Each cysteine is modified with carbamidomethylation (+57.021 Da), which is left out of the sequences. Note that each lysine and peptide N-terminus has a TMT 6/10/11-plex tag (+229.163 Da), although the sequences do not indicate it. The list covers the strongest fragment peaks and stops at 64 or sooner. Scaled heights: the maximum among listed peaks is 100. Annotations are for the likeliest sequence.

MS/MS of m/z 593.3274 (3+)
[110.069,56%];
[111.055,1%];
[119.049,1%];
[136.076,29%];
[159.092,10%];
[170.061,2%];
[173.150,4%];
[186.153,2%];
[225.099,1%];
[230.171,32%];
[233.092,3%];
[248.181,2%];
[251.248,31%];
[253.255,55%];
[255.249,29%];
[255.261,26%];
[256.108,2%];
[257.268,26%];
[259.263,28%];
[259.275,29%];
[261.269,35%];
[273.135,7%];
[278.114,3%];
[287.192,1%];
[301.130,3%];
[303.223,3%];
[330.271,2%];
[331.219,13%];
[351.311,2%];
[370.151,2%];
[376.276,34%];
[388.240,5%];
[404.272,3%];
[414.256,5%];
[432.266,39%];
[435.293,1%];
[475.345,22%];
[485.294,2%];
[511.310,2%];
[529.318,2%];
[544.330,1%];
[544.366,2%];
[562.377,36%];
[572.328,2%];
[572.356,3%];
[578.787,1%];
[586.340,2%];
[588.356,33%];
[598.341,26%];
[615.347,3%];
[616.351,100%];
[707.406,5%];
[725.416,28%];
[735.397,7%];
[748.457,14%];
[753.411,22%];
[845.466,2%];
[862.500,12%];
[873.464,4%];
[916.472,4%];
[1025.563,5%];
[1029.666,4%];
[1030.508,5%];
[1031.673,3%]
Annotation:
616.35: b4
432.27: b2
562.38: y3
376.28: y1
588.36: a4
230.17: cleaved tag
136.08: imm Y
725.42: a5
598.34: b4-H2O
475.35: y2
753.41: b5
748.46: y4
331.22: b1
862.50: y5
159.09: imm W
735.40: b5-H2O
273.14: int(HY-CO)
1025.56: y6
1030.51: b7
414.26: b2-H2O
916.47: b6
404.27: a2
301.13: int(HY)
278.11: int(YN)
303.22: a1
511.31: b3-H2O
529.32: b3
544.37: y3-H2O
845.47: y5-NH3
225.10: int(SH)
Likeliest peptide: TTPSHYNWSVK
Estimated confidence: confident
PTMs: only the fixed ones; Elemental formula: C76[13C]8H126N18[15N]2O22; Precursor error: +2.2 ppm; Matched intensity: 57%; Cleavages seen: 10 of 10; Residues whose order the peaks leave open: none

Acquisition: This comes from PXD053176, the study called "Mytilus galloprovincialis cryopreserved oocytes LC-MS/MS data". Species sampled: Mytilus galloprovincialis. Sample conditions: material: oocytes; multiplexed conditions: seawater control, DMSO 1.5 M, ethylene glycol 1.5 M, each cryoprotectant with flash freezing or monitored slow freezing; fraction: 6. Proteins were subjected to digestion with trypsin. Measurements were performed with LTQ Orbitrap Elite as the instrument.